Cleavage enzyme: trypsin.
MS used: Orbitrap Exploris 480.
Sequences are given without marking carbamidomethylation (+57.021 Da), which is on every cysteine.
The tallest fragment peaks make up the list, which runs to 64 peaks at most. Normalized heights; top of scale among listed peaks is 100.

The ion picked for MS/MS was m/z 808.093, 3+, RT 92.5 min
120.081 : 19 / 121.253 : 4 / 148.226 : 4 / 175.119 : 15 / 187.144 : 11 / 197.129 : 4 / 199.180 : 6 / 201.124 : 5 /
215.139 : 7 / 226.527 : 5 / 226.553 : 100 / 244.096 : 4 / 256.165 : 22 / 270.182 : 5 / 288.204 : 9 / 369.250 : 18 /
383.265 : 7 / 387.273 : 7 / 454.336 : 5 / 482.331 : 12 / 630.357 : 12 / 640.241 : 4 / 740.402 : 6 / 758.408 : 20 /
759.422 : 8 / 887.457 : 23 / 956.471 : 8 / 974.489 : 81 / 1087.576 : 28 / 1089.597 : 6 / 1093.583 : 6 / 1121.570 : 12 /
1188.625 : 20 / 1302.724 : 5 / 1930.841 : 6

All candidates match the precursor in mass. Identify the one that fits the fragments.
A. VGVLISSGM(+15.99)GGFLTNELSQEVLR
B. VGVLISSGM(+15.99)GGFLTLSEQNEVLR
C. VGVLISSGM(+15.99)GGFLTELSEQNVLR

Candidate B: VGVLISSGM(+15.99)GGFLTLSEQNEVLR. b and y ions matched: 10 for A, 13 for B and 11 for C.

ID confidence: 99%
Identified fragments:
175.119 y1
288.204 y2
387.273 y3
630.357 y5
758.408 y6
887.457 y7
1087.576 y9
1188.625 y10
256.165 b3
369.250 b4
482.331 b5
974.489 b11
1121.570 b12
740.402 y6-H2O
956.471 b11-H2O
454.336 a5
187.144 LT-CO internal
197.129 LT-H2O internal
201.124 IS internal
215.139 LT internal
270.182 GVL internal
383.265 GVLI internal
120.081 immonium F